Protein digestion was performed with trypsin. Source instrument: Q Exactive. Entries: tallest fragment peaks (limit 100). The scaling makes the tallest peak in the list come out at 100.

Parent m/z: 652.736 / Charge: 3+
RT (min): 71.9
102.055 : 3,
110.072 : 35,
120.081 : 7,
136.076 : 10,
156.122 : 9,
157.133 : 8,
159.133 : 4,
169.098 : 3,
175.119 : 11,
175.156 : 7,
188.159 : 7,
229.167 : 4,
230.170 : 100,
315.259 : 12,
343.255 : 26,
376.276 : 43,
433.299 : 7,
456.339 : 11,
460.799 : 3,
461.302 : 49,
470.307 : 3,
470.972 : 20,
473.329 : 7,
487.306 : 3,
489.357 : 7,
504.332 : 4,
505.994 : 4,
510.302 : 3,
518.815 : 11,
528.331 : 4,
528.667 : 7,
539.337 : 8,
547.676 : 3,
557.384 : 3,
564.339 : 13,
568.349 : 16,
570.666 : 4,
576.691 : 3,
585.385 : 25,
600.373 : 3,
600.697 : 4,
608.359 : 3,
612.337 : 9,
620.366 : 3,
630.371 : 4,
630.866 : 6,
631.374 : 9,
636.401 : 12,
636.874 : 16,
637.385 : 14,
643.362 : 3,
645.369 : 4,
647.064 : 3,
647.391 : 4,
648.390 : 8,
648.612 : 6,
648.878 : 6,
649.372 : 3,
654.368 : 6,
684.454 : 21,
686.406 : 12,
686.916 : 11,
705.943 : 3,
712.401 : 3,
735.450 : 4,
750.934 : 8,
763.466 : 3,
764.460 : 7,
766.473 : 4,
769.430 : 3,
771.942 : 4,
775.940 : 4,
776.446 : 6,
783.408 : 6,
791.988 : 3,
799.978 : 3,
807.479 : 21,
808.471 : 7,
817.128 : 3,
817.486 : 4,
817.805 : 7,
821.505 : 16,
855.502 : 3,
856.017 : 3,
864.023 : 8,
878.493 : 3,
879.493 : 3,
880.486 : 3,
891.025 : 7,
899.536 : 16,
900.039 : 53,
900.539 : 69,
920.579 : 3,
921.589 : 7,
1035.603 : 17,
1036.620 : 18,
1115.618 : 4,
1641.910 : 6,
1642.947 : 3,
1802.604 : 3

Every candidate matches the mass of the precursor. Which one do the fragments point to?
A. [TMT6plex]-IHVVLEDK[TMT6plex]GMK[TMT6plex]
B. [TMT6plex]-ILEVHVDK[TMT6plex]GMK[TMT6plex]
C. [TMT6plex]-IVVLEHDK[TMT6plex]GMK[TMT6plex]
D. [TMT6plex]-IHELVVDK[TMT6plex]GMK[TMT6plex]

Answer B: [TMT6plex]-ILEVHVDK[TMT6plex]GMK[TMT6plex]. For the b and y ions, the match counts are 11 for A, 18 for B, 11 for C and 13 for D.

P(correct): 0.99
Peak assignments: intact tag at 230.170, y4^2 at 461.302, y1 at 376.276, imm H at 110.072, b1 at 343.255, b3 at 585.385, y10^2 at 807.479, b4 at 684.454, y5 at 1036.620, b7 at 1035.603, y6^2 at 568.349, y7^2 at 636.874, b5 at 821.505, y3 at 564.339, y8^2 at 686.406, a1 at 315.259, y5^2 at 518.815, b2 at 456.339, y9^2 at 750.934, y4 at 921.589, b6 at 920.579, parent-NH3^3 at 647.064, a3 at 557.384, imm E at 102.055, y5-NH3^2 at 510.302